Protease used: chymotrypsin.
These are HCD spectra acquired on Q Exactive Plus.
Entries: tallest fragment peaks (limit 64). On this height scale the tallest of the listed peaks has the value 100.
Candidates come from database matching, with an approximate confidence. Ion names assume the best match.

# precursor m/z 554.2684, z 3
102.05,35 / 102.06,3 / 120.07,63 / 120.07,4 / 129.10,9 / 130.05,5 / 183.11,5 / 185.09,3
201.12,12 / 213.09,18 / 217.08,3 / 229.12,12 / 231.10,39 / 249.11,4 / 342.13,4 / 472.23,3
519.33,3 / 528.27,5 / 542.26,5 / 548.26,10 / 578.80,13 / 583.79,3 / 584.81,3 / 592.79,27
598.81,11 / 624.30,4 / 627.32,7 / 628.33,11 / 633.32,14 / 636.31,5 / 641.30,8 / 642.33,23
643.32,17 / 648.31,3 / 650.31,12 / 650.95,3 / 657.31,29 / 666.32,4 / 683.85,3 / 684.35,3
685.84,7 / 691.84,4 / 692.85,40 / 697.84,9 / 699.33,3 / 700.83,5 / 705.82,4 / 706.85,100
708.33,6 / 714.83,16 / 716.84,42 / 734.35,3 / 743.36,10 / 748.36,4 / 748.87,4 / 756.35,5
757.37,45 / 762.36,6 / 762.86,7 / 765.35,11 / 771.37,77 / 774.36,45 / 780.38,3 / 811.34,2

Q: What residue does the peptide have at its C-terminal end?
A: Threonine (T).

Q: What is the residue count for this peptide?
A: A total of 15 residues.

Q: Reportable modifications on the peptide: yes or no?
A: No modification to report.

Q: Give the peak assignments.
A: 120.07 = y1 +T, 249.11 = y2 +E, 624.30 = y11 2+, 716.84 = y13 2+ +GQ, 774.36 = y14 2+ +D, 229.12 = b2 +ID, 627.32 = b6, 598.81 = b11 2+, 642.33 = b12 2+ +S, 706.85 = b13 2+ +E, 771.37 = b14 2+ +E, 102.05 = y1-H2O, 231.10 = y2-H2O, 708.33 = y13-NH3 2+, 765.35 = y14-H2O 2+, 633.32 = b12-H2O 2+, 697.84 = b13-H2O 2+, 762.36 = b14-H2O 2+, 762.86 = b14-NH3 2+, 201.12 = a2, 548.26 = precursor-H2O 3+, 217.08 = int SE

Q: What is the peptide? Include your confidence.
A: IDGQGRPRTSQSEET [0.99]